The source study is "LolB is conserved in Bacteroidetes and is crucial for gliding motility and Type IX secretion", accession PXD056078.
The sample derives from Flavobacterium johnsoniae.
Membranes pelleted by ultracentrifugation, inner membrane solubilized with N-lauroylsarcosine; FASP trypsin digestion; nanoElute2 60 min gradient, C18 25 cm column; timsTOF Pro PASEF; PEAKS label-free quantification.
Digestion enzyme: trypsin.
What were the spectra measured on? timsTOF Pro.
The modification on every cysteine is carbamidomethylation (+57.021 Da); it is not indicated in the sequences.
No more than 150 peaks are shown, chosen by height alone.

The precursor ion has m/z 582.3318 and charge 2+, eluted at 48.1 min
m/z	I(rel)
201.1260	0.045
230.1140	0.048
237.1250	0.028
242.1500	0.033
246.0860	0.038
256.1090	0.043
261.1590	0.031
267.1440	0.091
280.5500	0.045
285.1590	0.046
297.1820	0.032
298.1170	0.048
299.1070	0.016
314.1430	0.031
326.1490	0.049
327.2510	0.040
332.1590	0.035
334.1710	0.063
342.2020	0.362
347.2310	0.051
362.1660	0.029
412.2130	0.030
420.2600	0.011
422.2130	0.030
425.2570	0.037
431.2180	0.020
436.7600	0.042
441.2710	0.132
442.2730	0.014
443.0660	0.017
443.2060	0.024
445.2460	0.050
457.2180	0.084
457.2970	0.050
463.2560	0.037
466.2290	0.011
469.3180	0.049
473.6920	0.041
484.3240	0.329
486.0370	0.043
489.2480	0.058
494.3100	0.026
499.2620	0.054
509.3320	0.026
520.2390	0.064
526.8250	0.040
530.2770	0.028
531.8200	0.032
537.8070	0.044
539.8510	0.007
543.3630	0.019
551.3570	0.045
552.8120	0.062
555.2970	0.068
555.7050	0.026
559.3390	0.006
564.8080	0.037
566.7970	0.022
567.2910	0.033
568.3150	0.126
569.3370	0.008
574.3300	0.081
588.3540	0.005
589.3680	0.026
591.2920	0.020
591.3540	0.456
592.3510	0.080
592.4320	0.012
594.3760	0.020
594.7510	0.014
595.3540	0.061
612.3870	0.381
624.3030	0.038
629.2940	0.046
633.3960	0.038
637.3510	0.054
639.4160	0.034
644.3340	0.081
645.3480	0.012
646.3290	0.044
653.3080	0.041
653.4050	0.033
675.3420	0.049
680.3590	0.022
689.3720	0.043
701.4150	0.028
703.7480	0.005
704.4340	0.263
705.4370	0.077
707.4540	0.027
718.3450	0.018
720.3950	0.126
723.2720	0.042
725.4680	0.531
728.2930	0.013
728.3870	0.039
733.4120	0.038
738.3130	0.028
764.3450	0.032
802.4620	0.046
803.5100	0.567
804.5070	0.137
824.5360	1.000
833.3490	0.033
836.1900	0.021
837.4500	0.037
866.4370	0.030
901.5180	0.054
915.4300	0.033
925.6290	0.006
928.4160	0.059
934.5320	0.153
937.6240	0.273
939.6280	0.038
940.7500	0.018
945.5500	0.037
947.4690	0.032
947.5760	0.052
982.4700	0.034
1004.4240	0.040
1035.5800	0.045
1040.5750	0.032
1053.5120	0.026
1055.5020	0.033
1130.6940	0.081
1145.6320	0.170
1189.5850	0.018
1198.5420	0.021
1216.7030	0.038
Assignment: AGTMVLPFLSK
Probability: 99%
Close rivals: n/a
Mods: none; Chemical formula: C54H90N12O14S; Calculated mass: 1162.6420 Da; Backbone bonds with an ion: 6 of 10; Precursor neutral mass: 1162.649 Da
What each peak is:
347.2310	y3
591.3540	y5
704.4340	y6
803.5100	y7
934.5320	y8
1035.5800	y9
230.1140	b3
574.3300	y5-NH3
537.8070	y10-H2O(2+)
555.2970	b6-H2O
445.2460	int. TMVL
705.4370	y6 M+1
804.5070	y7 M+1